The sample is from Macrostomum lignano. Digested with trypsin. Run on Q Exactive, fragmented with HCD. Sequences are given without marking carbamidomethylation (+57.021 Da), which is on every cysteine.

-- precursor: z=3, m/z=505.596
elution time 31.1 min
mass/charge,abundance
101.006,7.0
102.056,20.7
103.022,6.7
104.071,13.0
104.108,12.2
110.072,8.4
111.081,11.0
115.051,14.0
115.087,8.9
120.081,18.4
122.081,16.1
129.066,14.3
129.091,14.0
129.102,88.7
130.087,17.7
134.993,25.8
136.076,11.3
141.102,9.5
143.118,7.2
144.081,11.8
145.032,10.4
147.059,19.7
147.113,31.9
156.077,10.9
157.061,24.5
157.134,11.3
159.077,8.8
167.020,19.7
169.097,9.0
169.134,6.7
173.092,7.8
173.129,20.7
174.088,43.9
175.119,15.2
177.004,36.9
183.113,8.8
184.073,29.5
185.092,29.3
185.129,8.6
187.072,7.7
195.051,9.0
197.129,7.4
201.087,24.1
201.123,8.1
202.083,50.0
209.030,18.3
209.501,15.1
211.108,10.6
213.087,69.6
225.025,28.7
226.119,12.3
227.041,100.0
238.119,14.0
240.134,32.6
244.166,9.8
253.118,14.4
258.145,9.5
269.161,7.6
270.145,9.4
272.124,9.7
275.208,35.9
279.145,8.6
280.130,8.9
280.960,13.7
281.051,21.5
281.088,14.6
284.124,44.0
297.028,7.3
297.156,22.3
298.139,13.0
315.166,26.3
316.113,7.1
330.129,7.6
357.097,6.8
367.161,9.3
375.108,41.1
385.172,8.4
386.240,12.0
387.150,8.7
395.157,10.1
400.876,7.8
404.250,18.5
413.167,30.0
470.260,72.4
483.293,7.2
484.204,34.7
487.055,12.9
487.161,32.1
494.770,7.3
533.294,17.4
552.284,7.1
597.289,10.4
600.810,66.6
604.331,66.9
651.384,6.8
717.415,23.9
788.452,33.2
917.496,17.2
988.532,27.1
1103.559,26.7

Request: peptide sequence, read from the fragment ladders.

With a charge of 3+, the precursor at m/z 505.596 amounts to 1513.766 Da as a neutral molecule.

Here is the y series, read from the C-terminus and starting from water plus a proton (19.018):
y1 147.113: +128.095 = K
y2 275.208: +128.095 = K
y3 404.250: +129.042 = E
y4 533.294: +129.044 = E
y5 604.331: +71.037 = A
y6 717.415: +113.084 = L/I
y7 788.452: +71.037 = A
y8 917.496: +129.044 = E
y9 988.532: +71.036 = A
y10 1103.559: +115.027 = D
From the last y ion to the intact peptide (MH+): 411.21 = a gap, left open

b ions, from the N-terminus, starting at a proton (1.007):
b2 202.083: +201.076 = a gap that could be N + S
b3 315.166: +113.083 = L/I

Given the precursor mass, the b ion at 315.166 and the y ion at 1103.559 break bonds that are 97.06 apart: P

From these steps alone: (201.076 Da)LPDAEALAEEKK. Mass does not tell L from I, so L stands for either.

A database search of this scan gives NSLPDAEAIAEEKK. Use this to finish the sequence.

NS weighs 201.075, for the gap of 201.076.
The whole peptide comes to 1513.762 Da, against 1513.766 measured.

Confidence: confident, 99%
Assigned peaks:
129.102: y1-H2O
604.331: y5
600.810: y11 2+
202.083: b2
284.124: int(PDA)
174.088: a2
275.208: y2
484.204: int(PDAEA)
788.452: y7
147.113: y1
413.167: int(PDAE)
184.073: b2-H2O
988.532: y9
1103.559: y10
315.166: b3
717.415: y6
297.156: b3-H2O
102.056: immonium E
404.250: y3
130.087: y1-NH3
533.294: y4
917.496: y8
298.139: b3-NH3
386.240: y3-H2O
597.289: int(PDAEAI)
272.124: int(AEA)
258.145: y4-H2O 2+
387.150: int(DAEA)
400.876: y11 3+
330.129: int(AEE)
494.770: y9 2+
316.113: int(DAE)
552.284: y10 2+